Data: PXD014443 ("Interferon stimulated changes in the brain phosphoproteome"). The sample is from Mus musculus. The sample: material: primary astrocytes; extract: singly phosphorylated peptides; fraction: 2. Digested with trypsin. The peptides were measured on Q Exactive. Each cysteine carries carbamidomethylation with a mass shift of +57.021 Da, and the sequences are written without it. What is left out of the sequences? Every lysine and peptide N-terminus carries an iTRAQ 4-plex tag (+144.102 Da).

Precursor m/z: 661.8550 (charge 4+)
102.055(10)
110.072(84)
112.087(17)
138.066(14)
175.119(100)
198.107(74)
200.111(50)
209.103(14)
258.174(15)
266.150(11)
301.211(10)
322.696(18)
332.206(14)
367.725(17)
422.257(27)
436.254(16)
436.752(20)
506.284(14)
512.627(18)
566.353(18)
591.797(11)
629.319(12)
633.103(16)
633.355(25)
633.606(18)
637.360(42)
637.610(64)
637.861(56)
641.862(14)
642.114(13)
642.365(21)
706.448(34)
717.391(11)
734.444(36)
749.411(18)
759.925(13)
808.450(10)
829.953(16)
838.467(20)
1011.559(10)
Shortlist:
1. RPPAPAHAS(+79.97)PIRAPEVEELARR, 90%
Modifications: phosphorylation on S9 | Molecular formula: C109[13C]3H187N37[15N]O34P | Monoisotopic mass: 2643.3881 Da | Intensity explained: 66% | Precursor neutral mass: 2643.391 Da
Labelled peaks: 102.055: imm. E | 110.072: imm. H | 112.087: imm. R-17 | 175.119: y1 | 209.103: internal AH | 258.174: y4^2 | 266.150: internal PPA | 301.211: b1 | 322.696: y5^2 | 332.206: b5^2 | 367.725: b6^2 | 436.254: b7^2 | 436.752: y7^2 | 506.284: b9-98^2 | 512.627: y13^3 | 566.353: b4 | 637.360: precursor-98^4 | 637.610: precursor-98^4 iso1 | 637.861: precursor-98^4 iso2 | 706.448: a6 | 734.444: b6 | 759.925: y13-17^2 | 838.467: y15-98^2 | 1011.559: b9-98